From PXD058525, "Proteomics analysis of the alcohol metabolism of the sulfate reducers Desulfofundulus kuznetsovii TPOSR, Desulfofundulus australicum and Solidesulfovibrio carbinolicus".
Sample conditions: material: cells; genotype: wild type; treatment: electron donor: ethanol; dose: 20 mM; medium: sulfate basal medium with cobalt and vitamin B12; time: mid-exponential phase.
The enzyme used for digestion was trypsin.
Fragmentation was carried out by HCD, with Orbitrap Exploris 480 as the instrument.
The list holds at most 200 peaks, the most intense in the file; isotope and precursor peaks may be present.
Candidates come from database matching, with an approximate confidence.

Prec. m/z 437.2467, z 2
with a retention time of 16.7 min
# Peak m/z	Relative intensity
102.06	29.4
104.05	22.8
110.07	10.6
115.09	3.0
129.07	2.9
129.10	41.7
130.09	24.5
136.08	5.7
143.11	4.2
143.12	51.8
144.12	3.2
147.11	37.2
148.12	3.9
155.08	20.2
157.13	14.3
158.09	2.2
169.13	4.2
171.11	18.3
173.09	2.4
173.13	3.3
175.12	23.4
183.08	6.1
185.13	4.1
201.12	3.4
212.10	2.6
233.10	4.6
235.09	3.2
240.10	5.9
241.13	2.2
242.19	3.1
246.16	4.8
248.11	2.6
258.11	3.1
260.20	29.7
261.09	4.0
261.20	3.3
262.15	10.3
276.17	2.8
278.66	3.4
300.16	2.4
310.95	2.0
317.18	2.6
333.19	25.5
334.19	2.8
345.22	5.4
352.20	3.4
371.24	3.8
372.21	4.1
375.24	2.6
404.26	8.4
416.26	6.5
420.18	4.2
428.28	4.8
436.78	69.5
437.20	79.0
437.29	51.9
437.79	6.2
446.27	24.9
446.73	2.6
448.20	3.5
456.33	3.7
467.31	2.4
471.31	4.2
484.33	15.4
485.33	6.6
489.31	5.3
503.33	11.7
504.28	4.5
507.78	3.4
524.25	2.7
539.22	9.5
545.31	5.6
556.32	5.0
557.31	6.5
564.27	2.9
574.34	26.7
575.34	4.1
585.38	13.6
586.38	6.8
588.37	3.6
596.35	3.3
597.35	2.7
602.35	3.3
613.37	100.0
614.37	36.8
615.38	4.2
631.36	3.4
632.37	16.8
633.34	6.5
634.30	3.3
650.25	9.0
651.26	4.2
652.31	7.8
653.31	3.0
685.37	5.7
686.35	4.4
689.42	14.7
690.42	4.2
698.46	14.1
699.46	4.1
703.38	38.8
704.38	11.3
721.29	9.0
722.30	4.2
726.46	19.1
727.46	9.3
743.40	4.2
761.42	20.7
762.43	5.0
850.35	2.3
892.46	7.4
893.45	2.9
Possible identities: {"GLEQLASR": "99%"}
Modifications: none
Chemical formula: C36H64N12O13
Precursor mass error: +8.3 ppm
Bonds covered: 6 of 7
Observed mass: 872.479 Da
Residues the ladder does not order: G1-L2
Peaks accounted for: 175.12: y1, 262.15: y2, 333.19: y3, 446.27: y4, 574.34: y5, 703.38: y6, 171.11: b2, 300.16: b3, 158.09: y1-NH3, 556.32: y5-H2O, 557.31: y5-NH3, 278.66: y5-H2O++, 685.37: y6-H2O, 686.35: y6-NH3, 143.12: a2, 102.06: imm E, 144.12: a2 iso1, 575.34: y5 iso1, 704.38: y6 iso1
Likely co-fragmented peptide: EAGAHSDALMEEVTRK (4+, m/z 436.72): 147.11: y1, 258.11: b3, 404.26: y3, 503.33: y4, 761.42: y6, 892.46: y7